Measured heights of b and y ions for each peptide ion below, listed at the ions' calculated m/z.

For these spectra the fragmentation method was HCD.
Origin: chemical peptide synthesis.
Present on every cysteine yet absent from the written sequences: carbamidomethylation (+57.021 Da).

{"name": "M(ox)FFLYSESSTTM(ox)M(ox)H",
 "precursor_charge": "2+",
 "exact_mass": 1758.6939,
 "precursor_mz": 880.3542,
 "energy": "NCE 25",
 "mz": [156.0768,295.1111,303.1122,442.1795,450.1476,551.1953,555.2635,603.2261,652.2429,659.7681,718.3269,733.3023,739.2750,805.3589,806.8365,826.3069,934.4015,955.3495,1021.4335,1042.3816,1108.4656,1205.4449,1209.5133,1318.5289,1457.5963,1465.5974,1612.6658],
 "intensity": [4,70,5,100,9,10,33,2,9,1,16,4,14,4,1,24,3,15,2,54,1,49,1,23,1,12,1],
 "assignment": ["y1+","b2+","y2+","b3+","y3+","y4+","b4+","y10++","y5+","y11++","b5+","y12++","y6+","b6+","y13++","y7+","b7+","y8+","b8+","y9+","b9+","y10+","b10+","y11+","b12+","y12+","y13+"]}

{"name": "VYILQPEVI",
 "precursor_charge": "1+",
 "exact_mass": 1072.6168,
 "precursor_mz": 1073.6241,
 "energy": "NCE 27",
 "mz": [231.1703,263.1390,376.2231,457.2657,489.3072,585.3243,617.3657,942.5295],
 "intensity": [8,35,71,100,32,15,39,14],
 "assignment": ["y2+","b2+","b3+","y4+","b4+","y5+","b5+","b8+"]}

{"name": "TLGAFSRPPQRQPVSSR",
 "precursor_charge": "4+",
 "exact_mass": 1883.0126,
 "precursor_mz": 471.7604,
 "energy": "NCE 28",
 "mz": [175.1190,215.1390,272.1605,343.1976,436.5812,465.5919,514.6147,528.2853,538.2938,545.3042,557.3009,576.3176,594.9956,606.3358,673.3628],
 "intensity": [1,4,1,1,1,2,5,1,4,1,100,2,6,1,1],
 "assignment": ["y1+","b2+","b3+","b4+","y11+++","y12+++","y13+++","b10++","y14+++","y5+","y15+++","y10++","y16+++","b11++","y6+"]}

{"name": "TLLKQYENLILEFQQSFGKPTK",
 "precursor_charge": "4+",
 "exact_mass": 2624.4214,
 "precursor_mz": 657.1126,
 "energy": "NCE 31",
 "mz": [147.1128,215.1390,248.1605,328.2231,345.2133,438.7449,470.5856,473.3082,495.7664,510.7773,530.3297,552.3084,584.3115,608.8505,648.8328,677.3981,705.3748,747.4399,761.0791,761.9169,764.4301,766.7425,804.4371,818.4589,875.4803,876.4825,892.4887,990.5255,1020.5472,1021.5333,1085.5626,1103.6095,1167.6157,1216.6936,1296.6583,1409.7423],
 "intensity": [7,36,3,3,30,3,2,2,23,5,8,19,25,2,35,8,100,5,3,46,16,6,14,8,14,14,12,24,7,7,6,14,9,2,5,3],
 "assignment": ["y1+","b2+","y2+","b3+","y3+","b7++","y12+++","y4+","b8++","y9++","y5+","b9++","y10++","b10++","y11++","y6+","y12++","b6+","b19+++","y13++","y7+","y19+++","y20+++","y14++","y15++","b7+","y8+","b8+","y9+","y17++","y18++","b9+","y10+","b10+","y11+","y12+"]}

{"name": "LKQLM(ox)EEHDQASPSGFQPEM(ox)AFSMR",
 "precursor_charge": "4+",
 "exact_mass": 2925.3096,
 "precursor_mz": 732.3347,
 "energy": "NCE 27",
 "mz": [175.1190,242.1863,306.1521,306.1594,370.2449,393.1915,492.7175,513.2579,540.2599,605.6174,611.2970,670.3192,713.8352,758.3324,805.8776,834.3883,887.3750,907.9225,971.9518,984.4277,1025.5084,1339.6311,1426.6631],
 "intensity": [4,4,2,2,2,10,100,8,12,3,17,12,39,16,15,92,9,32,33,97,6,3,6],
 "assignment": ["y1+","b2+","y5++","y2+","b3+","y3+","y8++","b8++","y4+","b16+++","y5+","b11++","b12++","y6+","b14++","b15++","y7+","b16++","b17++","y8+","b8+","b11+","b12+"]}

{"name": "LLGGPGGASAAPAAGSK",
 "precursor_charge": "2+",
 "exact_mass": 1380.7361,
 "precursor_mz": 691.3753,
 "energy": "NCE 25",
 "mz": [147.1128,227.1754,234.1448,284.1969,291.1663,341.2183,362.2034,433.2405,438.2711,495.2926,521.2698,530.2933,549.7805,552.3140,578.2913,601.3304,623.3511,634.8333,672.3675,710.3832,759.3995,781.4203,830.4366,852.4574,887.4581,1020.5472,1041.5323,1091.5844,1098.5538,1155.5753],
 "intensity": [7,14,4,4,11,17,6,1,3,5,100,39,39,7,75,21,12,23,17,4,43,4,18,11,18,5,24,3,5,21],
 "assignment": ["y1+","b2+","y2+","b3+","y3+","b4+","y4+","y5+","b5+","b6+","y13++","y6+","y14++","b7+","y15++","y7+","b8+","y16++","y8+","b9+","y9+","b10+","y10+","b11+","y11+","b13+","y13+","b14+","y14+","y15+"]}

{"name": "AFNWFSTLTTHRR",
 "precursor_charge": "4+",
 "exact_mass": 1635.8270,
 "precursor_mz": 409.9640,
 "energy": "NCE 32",
 "mz": [175.1190,219.1128,333.1557,335.6908,392.2328,442.7567,486.2727,559.8069],
 "intensity": [36,35,14,21,24,45,100,20],
 "assignment": ["y1+","b2+","b3+","y5++","y6++","y7++","y8++","y9++"]}

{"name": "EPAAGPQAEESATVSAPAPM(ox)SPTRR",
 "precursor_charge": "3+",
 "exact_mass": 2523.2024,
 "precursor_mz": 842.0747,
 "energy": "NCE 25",
 "mz": [227.1026,298.1397,369.1768,426.1983,430.7240,514.7689,550.2875,593.8035,643.3377,651.3097,693.8616,722.3468,729.3801,772.8961,837.4174,901.9387,937.4573,1001.4866,1050.0129,1078.5237,1114.0422,1149.5608],
 "intensity": [5,3,7,10,9,21,6,14,4,2,8,2,7,20,28,45,60,19,90,100,19,14],
 "assignment": ["b2+","b3+","b4+","b5+","y7++","y9++","y10++","y11++","y12++","b7+","y13++","b8+","y14++","y15++","y16++","y17++","y18++","y19++","y20++","y21++","y22++","y23++"]}

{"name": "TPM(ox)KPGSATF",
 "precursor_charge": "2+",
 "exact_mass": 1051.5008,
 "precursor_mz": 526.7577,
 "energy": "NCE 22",
 "mz": [166.0863,199.1077,267.1339,338.1711,358.1758,393.6944,427.7075,444.2182,474.2381,476.2339,579.2773,707.3723,715.3444,786.3815,854.4077,887.4291,951.4604],
 "intensity": [20,13,25,2,2,5,14,46,13,100,18,10,5,22,19,12,4],
 "assignment": ["y1+","b2+","y2+","y3+","b7++","b8++","y8++","b9++","b4+","y9++","y6+","y7+","b7+","b8+","y8+","b9+","y9+"]}

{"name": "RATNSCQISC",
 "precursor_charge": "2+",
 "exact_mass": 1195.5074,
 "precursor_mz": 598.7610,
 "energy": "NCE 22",
 "mz": [179.0485,266.0805,379.1646,409.6823,443.2361,466.2244,507.2232,509.7404,530.2681,690.2988,818.3574,931.4414,1018.4734],
 "intensity": [40,86,10,12,2,15,8,17,3,7,35,100,29],
 "assignment": ["y1+","y2+","y3+","b7++","b4+","b8++","y4+","b9++","b5+","b6+","b7+","b8+","b9+"]}

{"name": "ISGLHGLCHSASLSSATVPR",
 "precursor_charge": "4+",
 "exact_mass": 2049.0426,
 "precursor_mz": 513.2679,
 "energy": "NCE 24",
 "mz": [175.1190,201.1234,236.6475,272.1717,371.2401,472.2878,488.2451,543.3250,567.2797,610.7957,630.3569,667.3377,678.3933,710.8537,754.3698,789.8883,840.4121,840.4177],
 "intensity": [7,22,10,62,28,100,9,28,8,39,11,31,6,27,9,7,10,10],
 "assignment": ["y1+","b2+","y4++","y2+","y3+","y4+","b9++","y5+","b11++","b12++","y6+","b13++","b7+","b14++","b15++","b16++","b17++","y16++"]}